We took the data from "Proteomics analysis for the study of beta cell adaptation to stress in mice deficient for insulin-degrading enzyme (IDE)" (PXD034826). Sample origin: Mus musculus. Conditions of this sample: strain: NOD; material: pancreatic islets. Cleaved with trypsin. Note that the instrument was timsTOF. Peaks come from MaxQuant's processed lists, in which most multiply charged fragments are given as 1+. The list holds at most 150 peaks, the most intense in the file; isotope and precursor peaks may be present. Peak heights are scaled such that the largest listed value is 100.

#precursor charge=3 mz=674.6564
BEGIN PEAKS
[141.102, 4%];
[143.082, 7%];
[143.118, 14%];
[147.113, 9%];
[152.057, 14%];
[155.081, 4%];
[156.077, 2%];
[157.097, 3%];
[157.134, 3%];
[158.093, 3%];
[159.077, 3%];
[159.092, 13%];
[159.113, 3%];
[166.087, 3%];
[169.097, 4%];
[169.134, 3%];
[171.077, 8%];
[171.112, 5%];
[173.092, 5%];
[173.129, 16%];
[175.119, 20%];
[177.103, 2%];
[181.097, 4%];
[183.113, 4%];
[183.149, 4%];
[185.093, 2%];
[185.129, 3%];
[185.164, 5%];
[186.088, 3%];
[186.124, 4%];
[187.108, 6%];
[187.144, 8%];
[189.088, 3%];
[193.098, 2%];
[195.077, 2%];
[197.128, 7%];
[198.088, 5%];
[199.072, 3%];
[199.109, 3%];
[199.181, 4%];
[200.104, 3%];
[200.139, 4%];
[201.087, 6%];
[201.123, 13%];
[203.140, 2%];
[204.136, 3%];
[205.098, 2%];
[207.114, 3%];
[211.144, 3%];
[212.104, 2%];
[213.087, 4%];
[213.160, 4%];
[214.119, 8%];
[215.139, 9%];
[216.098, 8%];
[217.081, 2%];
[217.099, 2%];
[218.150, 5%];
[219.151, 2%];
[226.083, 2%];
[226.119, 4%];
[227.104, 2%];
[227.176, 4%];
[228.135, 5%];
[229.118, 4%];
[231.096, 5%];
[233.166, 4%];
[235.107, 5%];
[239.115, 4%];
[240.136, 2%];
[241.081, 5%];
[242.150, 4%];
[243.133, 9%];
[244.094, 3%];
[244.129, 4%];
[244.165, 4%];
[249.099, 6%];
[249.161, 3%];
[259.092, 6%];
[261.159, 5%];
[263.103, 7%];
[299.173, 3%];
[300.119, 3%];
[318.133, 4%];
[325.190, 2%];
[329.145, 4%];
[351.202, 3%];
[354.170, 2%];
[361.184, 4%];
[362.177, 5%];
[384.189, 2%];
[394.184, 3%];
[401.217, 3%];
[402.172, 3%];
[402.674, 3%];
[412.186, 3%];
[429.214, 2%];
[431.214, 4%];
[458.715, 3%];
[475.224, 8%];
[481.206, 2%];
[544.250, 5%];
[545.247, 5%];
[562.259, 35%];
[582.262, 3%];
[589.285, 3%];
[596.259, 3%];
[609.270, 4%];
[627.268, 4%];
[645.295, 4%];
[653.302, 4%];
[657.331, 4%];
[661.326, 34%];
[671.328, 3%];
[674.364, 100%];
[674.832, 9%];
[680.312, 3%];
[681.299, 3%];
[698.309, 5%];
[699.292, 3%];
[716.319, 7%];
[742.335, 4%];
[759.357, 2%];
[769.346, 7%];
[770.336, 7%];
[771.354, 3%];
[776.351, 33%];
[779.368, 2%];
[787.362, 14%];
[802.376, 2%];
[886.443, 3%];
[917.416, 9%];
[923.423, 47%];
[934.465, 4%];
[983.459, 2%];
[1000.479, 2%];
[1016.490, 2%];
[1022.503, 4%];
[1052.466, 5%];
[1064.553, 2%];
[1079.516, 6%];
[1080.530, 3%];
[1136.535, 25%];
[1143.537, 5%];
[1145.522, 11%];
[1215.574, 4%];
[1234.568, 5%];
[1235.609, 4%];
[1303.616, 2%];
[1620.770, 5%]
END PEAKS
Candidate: [Carbamidomethyl]-GTGGVDTAAVGGVFDVSNADR (confidence 25%) or GTGGVD[Carbamidomethyl]TAAVGGVFDVSNADR (confidence 15%)
Fragment ions (first sequence):
m/z 175.119: y1
m/z 361.184: y3
m/z 181.097: y3++
m/z 475.224: y4
m/z 562.259: y5
m/z 661.326: y6
m/z 776.351: y7
m/z 923.423: y8
m/z 1022.503: y9
m/z 1079.516: y10
m/z 1136.535: y11
m/z 1235.609: y12
m/z 216.098: b2
m/z 429.214: b5
m/z 645.295: b7
m/z 716.319: b8
m/z 787.362: b9
m/z 886.443: b10
m/z 1000.479: b12
m/z 158.093: y1-NH3
m/z 544.250: y5-H2O
m/z 198.088: b2-H2O
m/z 627.268: b7-H2O
m/z 698.309: b8-H2O
m/z 769.346: b9-H2O
m/z 401.217: a5
m/z 214.119: internal-GGV
m/z 226.119: internal-TAA-H2O
m/z 228.135: internal-AVG
m/z 242.150: internal-AAV
m/z 244.129: internal-TAA
m/z 299.173: internal-AAVG
m/z 329.145: internal-GGVD
m/z 217.099: b2 M+1